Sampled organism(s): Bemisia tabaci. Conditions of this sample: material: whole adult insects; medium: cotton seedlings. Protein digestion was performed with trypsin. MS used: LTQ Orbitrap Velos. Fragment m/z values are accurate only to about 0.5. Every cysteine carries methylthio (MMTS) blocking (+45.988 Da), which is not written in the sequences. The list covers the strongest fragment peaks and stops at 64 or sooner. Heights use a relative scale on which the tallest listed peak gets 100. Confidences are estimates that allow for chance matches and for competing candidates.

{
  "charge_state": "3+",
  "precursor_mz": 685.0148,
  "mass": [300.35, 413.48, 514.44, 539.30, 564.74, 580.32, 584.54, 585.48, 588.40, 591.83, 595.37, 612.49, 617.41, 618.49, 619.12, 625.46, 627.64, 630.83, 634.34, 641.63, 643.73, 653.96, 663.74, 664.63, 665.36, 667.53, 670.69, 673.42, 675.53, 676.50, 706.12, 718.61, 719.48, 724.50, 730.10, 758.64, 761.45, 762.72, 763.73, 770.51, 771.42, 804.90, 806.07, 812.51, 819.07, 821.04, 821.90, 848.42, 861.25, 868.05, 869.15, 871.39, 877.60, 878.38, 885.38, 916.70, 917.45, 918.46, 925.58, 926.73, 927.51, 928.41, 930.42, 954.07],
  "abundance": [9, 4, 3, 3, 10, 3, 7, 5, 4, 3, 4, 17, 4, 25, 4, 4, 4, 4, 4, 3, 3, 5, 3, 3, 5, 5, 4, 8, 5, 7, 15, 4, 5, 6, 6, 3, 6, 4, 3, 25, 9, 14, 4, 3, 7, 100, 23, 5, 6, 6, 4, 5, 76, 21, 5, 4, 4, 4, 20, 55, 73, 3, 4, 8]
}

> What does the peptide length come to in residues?
Its length is 18 residues.

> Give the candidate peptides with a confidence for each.
SIVITENKPAEFECSLVK
Posterior probability: 99%
Alternatives: -

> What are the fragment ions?
300.35 (b3) | 514.44 (b5) | 595.37 (y5) | 612.49 (y16-H2O+++) | 618.49 (y16+++) | 706.12 (y12++) | 770.51 (y13++) | 821.04 (y14++) | 871.39 (y7) | 877.60 (y15++) | 885.38 (b8) | 926.73 (y16++)

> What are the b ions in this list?
b3, b5 and b8.

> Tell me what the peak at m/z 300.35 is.
The m/z 300.35 peak is b3, meaning the first 3 residues (SIV), charge 1+.